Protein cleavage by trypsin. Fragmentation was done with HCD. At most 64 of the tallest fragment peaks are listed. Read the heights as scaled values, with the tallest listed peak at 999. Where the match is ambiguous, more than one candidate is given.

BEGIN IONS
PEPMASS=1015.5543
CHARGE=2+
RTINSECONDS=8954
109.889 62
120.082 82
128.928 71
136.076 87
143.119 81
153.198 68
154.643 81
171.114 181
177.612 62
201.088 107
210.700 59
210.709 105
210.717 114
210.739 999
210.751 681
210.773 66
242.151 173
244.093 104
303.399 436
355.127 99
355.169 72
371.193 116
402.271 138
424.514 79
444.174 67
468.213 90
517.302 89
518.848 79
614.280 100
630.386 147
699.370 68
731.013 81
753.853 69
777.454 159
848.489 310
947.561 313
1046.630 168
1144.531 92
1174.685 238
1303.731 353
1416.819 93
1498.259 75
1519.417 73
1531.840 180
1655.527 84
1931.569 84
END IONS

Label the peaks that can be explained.
402.271 (y4), 517.302 (y5), 630.386 (y6), 777.454 (y7), 848.489 (y8), 947.561 (y9), 1046.630 (y10), 1174.685 (y11), 1303.731 (y12), 1416.819 (y13), 1531.840 (y14), 171.114 (b2), 242.151 (b3), 371.193 (b4), 614.280 (b6), 143.119 (a2), 201.088 (int(AE)), 244.093 (int(QD)), 444.174 (int(AEQD)), 120.082 (F immonium)

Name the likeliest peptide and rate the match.
#1 GLAEQDIEQVVAFIDAALK: highly likely, 90%